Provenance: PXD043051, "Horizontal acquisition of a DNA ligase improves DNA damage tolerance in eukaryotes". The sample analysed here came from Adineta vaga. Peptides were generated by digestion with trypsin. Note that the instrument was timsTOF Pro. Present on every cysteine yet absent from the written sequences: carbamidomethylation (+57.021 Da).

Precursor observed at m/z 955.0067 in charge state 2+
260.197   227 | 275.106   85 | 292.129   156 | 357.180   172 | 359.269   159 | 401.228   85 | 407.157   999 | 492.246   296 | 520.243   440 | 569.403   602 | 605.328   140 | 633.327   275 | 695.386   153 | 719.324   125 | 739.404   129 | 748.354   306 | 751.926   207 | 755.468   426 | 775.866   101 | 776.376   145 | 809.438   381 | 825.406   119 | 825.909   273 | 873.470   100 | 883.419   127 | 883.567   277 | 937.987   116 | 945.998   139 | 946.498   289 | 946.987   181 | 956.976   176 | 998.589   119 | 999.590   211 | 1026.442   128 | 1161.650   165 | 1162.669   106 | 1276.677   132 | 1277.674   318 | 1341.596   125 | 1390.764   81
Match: YQDVLEYDKGEPIVIK
Probability correct: 0.98
Calculated monoisotopic mass: 1907.9880 Da; Explained intensity: 58%; Order taken from the database: V4-E6, G10-E11, I15-K16
Peak assignments: y2+ 260.197 | y3+ 359.269 | y5+ 569.403 | y7+ 755.468 | y8+ 883.567 | y9+ 998.589 | y10+ 1161.650 | y13++ 751.926 | y14++ 809.438 | y15++ 873.470 | b2+ 292.129 | b3+ 407.157 | b6+ 748.354 | b8+ 1026.442 | b12++ 719.324 | b13++ 775.866 | b14++ 825.406 | b2-NH3+ 275.106 | precursor-H2O++ 945.998 | precursor-H2O++ M+1 946.498